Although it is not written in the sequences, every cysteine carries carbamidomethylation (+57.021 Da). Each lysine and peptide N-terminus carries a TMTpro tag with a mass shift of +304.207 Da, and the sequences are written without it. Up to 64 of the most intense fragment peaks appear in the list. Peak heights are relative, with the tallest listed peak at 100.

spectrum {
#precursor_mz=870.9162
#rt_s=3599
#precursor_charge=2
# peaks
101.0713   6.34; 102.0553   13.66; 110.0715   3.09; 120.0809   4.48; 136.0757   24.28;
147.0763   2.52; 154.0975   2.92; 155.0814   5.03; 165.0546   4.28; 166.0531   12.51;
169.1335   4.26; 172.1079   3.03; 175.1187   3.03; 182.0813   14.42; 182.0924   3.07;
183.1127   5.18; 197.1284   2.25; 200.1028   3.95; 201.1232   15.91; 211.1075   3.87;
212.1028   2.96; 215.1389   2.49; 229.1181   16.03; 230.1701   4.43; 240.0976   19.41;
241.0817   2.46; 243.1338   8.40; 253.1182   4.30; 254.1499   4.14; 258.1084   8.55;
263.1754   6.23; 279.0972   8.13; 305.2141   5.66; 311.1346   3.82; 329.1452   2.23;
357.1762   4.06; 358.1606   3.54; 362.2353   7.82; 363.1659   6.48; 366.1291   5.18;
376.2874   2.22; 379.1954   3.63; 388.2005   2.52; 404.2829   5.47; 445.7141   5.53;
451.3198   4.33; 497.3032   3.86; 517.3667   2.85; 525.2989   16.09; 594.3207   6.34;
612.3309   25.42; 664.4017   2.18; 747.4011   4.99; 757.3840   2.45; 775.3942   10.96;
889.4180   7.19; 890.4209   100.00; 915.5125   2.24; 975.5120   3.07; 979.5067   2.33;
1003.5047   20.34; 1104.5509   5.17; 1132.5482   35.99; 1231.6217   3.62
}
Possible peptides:
  GYSYDLEVEQAY (0.99)
Modified residues: only the fixed ones | Elemental formula: C73[13C]7H114N14[15N]2O27 | Calculated mass: 1739.8215 Da | Intensity explained: 78% | From protein: Proteasome subunit beta type-5 (PSMB5, P28074) | Residues: 201-212 | Measured neutral mass: 1739.818 Da
Explained peaks: 101.0713 (imm Q) | 102.0553 (imm E) | 136.0757 (imm Y) | 172.1079 (internal QA-CO) | 182.0813 (y1) | 200.1028 (internal QA) | 201.1232 (internal DL-CO) | 215.1389 (internal LE-CO) | 229.1181 (internal DL) | 240.0976 (internal EQ-H2O) | 243.1338 (internal LE) | 253.1182 (y2) | 258.1084 (internal EQ) | 279.0972 (internal YD) | 305.2141 (intact tag) | 311.1346 (internal EQA-H2O) | 329.1452 (internal EQA) | 357.1762 (internal VEQ) | 358.1606 (internal DLE) | 362.2353 (b1) | 363.1659 (y3-H2O) | 366.1291 (internal SYD) | 497.3032 (a2) | 525.2989 (b2) | 594.3207 (b3-H2O) | 612.3309 (b3) | 747.4011 (a4) | 757.3840 (b4-H2O) | 775.3942 (b4) | 890.4209 (b5) | 975.5120 (a6) | 1003.5047 (b6) | 1104.5509 (a7) | 1132.5482 (b7) | 1231.6217 (b8)

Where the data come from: Source organism: Homo sapiens. Experimental condition: strain: HEK293; material: cells; fraction: 2. The enzyme used for digestion was trypsin. Which instrument and fragmentation? Q Exactive and HCD.